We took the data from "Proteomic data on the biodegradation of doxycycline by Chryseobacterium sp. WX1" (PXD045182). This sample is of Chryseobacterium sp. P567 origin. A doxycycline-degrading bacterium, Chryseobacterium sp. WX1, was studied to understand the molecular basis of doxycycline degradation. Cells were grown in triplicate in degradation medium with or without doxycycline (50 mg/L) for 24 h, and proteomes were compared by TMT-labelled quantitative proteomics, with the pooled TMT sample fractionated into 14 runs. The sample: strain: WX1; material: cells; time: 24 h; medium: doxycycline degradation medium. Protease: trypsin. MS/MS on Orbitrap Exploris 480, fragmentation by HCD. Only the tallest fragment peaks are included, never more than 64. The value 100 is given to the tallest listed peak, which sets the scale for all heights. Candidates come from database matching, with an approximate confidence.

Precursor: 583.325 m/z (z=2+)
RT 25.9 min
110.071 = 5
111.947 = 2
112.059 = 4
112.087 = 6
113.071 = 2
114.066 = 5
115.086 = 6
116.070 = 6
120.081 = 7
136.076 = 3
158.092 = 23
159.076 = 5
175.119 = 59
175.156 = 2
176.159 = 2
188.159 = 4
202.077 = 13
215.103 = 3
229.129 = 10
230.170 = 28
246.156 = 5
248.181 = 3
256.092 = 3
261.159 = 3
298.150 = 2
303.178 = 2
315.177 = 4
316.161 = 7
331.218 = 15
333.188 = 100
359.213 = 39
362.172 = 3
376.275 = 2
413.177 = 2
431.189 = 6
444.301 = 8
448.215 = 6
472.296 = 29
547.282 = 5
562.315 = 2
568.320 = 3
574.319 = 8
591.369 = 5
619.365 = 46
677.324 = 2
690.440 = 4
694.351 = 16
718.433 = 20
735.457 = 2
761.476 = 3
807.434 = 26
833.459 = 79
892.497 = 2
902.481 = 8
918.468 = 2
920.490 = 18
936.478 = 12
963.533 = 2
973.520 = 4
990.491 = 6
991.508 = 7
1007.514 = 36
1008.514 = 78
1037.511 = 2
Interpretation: (tmt)-EIFVDSAR
Assignment confidence: firm, 99%
Not ruled out: none in contention
Calculated mass: 1164.6342 Da
Backbone bonds with an ion: 7 of 7
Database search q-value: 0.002
Observed mass: 1164.635 Da
Peak identities: y1 = 175.119, y2 = 246.156, y3 = 333.188, y4 = 448.215, y5 = 547.282, y6 = 694.351, y7 = 807.434, b1 = 359.213, b2 = 472.296, b3 = 619.365, b4 = 718.433, b5 = 833.459, b6 = 920.490, y1-NH3 = 158.092, y2-NH3 = 229.129, y3-H2O = 315.177, y3-NH3 = 316.161, y4-NH3 = 431.189, y6-NH3 = 677.324, b6-H2O = 902.481, b7-H2O = 973.520, a1 = 331.218, a2 = 444.301, a3 = 591.369, a4 = 690.440, a6 = 892.497, precursor-H2O++ = 574.319, internal-SA = 159.076, internal-VD = 215.103, internal-IF = 261.159, internal-FVD = 362.172, immonium R-NH3 = 112.087, immonium F = 120.081, cleaved tag = 230.170